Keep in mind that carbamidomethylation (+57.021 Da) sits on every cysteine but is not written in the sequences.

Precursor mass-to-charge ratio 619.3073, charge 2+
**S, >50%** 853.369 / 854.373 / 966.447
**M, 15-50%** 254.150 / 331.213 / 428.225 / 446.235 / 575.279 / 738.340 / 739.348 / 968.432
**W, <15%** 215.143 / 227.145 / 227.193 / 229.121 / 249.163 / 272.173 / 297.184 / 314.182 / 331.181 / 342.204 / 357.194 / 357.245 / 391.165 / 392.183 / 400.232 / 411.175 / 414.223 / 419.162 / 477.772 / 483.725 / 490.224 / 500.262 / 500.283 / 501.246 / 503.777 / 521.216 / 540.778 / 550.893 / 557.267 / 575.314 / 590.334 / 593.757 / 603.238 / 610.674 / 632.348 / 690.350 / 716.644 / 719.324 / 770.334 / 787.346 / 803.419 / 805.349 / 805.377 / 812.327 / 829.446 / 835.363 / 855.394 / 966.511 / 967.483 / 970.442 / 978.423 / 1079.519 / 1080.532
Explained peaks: y3+ (331.213), y4+ (446.235), y5+ (575.279), y6+ (738.340), y7+ (853.369), y8+ (966.447), y8++ (483.725), y9+ (1079.519), b5+ (500.262), y3-NH3+ (314.182), y4-H2O+ (428.225), y5-H2O+ (557.267), y7-H2O+ (835.363), b3-H2O+ (254.150), internal ILD (342.204), internal LDY (392.183), y9+ M+1 (1080.532)
Peptide candidates:
1) ASILDYT[Formyl]DGVR 90%
Formula: C53H84N14O20; Theoretical neutral mass: 1236.5986 Da; Mass error: +1.1 ppm; Cleavages seen: 7 of 10; Precursor neutral mass: 1236.600 Da

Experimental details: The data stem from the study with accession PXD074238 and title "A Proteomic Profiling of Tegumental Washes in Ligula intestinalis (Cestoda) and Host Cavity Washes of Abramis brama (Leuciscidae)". Experimental condition: extract: PBS wash with protease inhibitors. enzyme=trypsin. Instrument of acquisition: timsTOF Pro.